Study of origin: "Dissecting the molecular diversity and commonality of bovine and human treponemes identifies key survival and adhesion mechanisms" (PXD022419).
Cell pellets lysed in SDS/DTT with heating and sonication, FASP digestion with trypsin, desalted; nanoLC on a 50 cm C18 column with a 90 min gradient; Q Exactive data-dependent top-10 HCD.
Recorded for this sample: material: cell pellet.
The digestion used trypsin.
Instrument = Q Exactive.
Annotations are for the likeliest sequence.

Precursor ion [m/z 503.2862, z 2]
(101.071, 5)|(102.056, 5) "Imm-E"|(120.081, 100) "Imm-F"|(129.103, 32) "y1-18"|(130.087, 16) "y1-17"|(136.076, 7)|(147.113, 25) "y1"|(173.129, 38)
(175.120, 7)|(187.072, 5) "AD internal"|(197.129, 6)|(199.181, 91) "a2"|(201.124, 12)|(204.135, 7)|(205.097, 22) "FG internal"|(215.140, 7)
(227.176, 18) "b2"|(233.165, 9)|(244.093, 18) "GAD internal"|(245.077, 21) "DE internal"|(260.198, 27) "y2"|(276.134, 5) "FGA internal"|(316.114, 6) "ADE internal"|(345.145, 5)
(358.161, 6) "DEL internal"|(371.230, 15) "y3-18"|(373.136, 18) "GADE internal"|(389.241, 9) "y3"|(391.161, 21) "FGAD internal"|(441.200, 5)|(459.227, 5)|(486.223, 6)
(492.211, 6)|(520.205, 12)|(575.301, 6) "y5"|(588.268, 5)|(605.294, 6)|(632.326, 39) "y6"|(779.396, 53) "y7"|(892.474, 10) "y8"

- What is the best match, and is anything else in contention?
  1. ILFGADELK (0.99)

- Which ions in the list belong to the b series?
  b2.